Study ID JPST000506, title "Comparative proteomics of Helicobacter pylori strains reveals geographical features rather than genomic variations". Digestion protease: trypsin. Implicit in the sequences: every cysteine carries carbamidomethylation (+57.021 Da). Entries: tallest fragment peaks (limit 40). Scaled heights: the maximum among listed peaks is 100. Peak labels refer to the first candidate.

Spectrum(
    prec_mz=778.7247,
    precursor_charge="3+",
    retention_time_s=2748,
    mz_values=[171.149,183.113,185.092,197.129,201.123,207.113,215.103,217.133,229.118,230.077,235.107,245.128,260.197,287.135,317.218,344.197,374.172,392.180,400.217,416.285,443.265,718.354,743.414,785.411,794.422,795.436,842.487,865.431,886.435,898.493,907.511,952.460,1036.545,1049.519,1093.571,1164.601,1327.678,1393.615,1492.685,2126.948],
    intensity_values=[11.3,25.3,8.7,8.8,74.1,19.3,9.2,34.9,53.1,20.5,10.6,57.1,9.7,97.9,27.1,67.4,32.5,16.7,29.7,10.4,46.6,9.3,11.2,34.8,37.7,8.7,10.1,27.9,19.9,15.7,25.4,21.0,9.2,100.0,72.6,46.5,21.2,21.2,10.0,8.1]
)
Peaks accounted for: 260.197 y_2, 718.354 y_6, 865.431 y_7, 952.460 y_8, 1049.519 y_9, 1393.615 y_12, 1492.685 y_13, 287.135 b_3, 400.217 b_4, 743.414 b_7, 842.487 b_8, 344.197 internal PFV, 443.265 internal PFVV
Leading candidate: SAQIPFVVVDNDPSFEEEAIK
Est. probability: 99%
Other possibilities: none
PTMs: none
Monoisotopic mass: 2333.1427 Da
Precursor mass error: +4.1 ppm
Share of listed intensity explained: 39%